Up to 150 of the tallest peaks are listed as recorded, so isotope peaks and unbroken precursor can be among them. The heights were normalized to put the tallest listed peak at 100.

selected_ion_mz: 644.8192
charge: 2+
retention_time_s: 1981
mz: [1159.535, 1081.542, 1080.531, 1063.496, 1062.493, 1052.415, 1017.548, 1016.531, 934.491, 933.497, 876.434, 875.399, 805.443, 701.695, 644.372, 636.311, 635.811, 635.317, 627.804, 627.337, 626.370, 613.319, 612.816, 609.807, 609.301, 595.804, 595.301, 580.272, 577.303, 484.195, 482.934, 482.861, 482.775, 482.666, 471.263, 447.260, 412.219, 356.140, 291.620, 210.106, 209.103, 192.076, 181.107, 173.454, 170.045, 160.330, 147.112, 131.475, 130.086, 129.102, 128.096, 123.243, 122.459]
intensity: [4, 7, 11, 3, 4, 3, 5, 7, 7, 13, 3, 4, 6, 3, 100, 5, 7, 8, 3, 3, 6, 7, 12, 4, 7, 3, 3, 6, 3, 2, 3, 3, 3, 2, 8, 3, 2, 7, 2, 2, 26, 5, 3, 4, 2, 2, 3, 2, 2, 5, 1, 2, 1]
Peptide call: AHM(+15.99)GAGSITSNVK, 99%
Error: -0.2 ppm
Backbone bonds with an ion: 6 of 12
Protein: Bacterial transferase hexapeptide repeat protein (CLOSTASPAR_02667, C0D085)
Residues whose order the peaks leave open: G4-A5, G6-T9, S10-V12
Assigned peaks:
147.112 → y1
447.260 → y4
805.443 → y8
933.497 → y10
1080.531 → y11
609.301 → y12++
209.103 → b2
356.140 → b3
484.195 → b5
129.102 → y1-H2O
130.086 → y1-NH3
1016.531 → y11-CH4SO
577.303 → y12-CH4SO++
181.107 → a2
612.816 → prec-CH4SO++
210.106 → b2 isotope
609.807 → y12++ isotope
613.319 → prec-CH4SO++ isotope
1081.542 → y11 isotope

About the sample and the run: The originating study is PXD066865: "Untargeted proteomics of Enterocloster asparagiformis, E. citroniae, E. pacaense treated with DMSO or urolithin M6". Recorded for this sample: material: cell lysate; treatment: vehicle (DMSO); time: 4 h. Digestion was done with trypsin. The instrument used was Orbitrap Fusion.